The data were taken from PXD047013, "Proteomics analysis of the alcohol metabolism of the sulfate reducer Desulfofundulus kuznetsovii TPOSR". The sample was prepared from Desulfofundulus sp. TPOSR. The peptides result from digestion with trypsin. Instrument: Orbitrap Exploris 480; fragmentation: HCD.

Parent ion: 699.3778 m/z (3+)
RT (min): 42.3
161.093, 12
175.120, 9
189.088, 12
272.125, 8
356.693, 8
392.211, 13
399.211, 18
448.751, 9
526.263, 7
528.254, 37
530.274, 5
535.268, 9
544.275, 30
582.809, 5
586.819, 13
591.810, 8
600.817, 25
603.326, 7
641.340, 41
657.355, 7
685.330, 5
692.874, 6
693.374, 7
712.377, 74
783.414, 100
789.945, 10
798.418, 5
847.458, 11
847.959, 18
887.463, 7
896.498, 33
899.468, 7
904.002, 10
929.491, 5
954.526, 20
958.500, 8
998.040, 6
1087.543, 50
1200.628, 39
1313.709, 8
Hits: unknown
Precursor neutral mass: 2095.112 Da